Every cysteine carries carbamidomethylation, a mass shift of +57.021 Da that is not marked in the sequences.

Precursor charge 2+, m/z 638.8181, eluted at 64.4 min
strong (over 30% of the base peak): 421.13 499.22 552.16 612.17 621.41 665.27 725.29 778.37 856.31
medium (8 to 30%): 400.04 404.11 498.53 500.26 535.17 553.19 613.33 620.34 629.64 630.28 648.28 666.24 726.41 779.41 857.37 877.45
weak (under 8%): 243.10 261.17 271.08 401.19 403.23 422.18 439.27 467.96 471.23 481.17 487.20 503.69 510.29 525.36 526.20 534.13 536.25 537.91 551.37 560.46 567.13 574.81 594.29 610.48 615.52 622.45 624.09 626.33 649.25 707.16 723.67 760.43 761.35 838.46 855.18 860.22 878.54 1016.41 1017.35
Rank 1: (+27.99)-ELEVLLMCNK
Confidence: 0.90
Also possible: -
PTMs: formylation on the N-terminus | Formula: C54H93N13O18S2 | Matched intensity: 86% | Protein match: Large ribosomal subunit protein eL32 (RPL32, P62910) | Residues: 84-93 | Neutral mass: 1275.622 Da
Explained peaks: b5 612.17 | b6 725.29 | y4 552.16 | y5 665.27 | y3 421.13 | b4 499.22 | b7 856.31 | y6 778.37 | precursor-H2O^2 629.64 | b3 400.04 | b6+i 726.41 | y4-NH3 535.17 | b5+i 613.33 | y4+i 553.19 | y7 877.45 | y6+i 779.41 | y3-NH3 404.11 | b7+i 857.37 | y5+i 666.24 | y5-NH3 648.28 | b4+i 500.26 | y6-NH3 761.35 | b5-H2O 594.29 | b8 1016.41 | y7+i 878.54 | y3+i 422.18 | y2 261.17 | b2 271.08 | b3+i 401.19 | y4-H2O 534.13 | y4-NH3+i 536.25 | b4-H2O 481.17 | y7^2 439.27 | y5-NH3+i 649.25 | b7-H2O 838.46 | a4 471.23 | y8^2 503.69 | b8+i 1017.35

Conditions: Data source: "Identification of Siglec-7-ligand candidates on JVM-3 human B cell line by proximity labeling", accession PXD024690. Taxonomy: Homo sapiens. Sample conditions: strain: JVM-3; material: cells; treatment: Siglec-7(R124A)-Fc binding-deficient control bait; extract: streptavidin pull-down of proximity-biotinylated proteins. Enzyme: trypsin. The spectra come from LTQ Orbitrap Elite, and fragmentation was by CID. Fragment tolerance: 0.5 m/z.